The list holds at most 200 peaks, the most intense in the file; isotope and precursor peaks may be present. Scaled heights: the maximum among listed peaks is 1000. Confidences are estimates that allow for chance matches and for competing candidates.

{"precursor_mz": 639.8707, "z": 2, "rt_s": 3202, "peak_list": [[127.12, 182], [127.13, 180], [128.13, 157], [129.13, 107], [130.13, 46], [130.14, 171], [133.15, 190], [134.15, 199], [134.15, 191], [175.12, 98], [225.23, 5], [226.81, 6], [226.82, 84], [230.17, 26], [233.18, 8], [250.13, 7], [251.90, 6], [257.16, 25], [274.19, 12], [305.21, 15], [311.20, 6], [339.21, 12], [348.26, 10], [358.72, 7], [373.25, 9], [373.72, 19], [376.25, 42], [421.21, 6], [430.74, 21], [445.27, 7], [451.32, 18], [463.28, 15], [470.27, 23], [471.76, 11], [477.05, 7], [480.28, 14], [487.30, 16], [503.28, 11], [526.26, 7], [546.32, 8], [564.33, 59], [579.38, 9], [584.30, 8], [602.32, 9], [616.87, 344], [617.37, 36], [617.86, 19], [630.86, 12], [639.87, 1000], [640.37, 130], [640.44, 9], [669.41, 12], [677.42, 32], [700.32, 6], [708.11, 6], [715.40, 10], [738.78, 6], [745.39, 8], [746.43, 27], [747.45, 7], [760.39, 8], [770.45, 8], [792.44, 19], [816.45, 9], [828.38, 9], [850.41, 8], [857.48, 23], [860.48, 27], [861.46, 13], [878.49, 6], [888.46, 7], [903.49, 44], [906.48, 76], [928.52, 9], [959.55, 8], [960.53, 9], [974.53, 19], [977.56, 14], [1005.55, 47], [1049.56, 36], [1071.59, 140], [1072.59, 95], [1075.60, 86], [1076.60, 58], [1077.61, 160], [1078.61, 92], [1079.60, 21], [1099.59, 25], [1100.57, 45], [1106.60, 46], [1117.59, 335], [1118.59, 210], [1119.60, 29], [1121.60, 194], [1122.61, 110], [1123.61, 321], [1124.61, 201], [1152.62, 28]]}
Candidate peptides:
1. (tmtpro)-ASTIS(fo)NVVR | 90%
PTMs: a TMTpro tag on the N-terminus and formylation on S5
Calculated mass: 1277.7264 Da
Explained intensity: 50%
Bonds covered: 8 of 8
Measured neutral mass: 1277.727 Da
Residues whose order the peaks leave open: none
What each peak is: reporter = 127.12; reporter = 127.13; reporter = 128.13; reporter = 129.13; reporter = 130.13; reporter = 130.14; reporter = 133.15; reporter = 134.15; reporter = 134.15; y1 = 175.12; y2-NH3 = 257.16; y2 = 274.19; cleaved tag = 305.21; a1 = 348.26; y3 = 373.25; b1 = 376.25; b2-H2O = 445.27; b2 = 463.28; y4-NH3 = 470.27; y4 = 487.30; b3-H2O = 546.32; b3 = 564.33; y5 = 602.32; precursor-H2O^2+ = 630.86; precursor^2+ = 639.87; precursor^2+ isotope = 640.37; b4 = 677.42; y6 = 715.40; b5 = 792.44; y7 = 816.45; a6 = 878.49; y8 = 903.49; b6 = 906.48; a7 = 977.56; b7 = 1005.55

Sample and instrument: The enzyme used for digestion was trypsin. Acquisition was done on Orbitrap Fusion Lumos.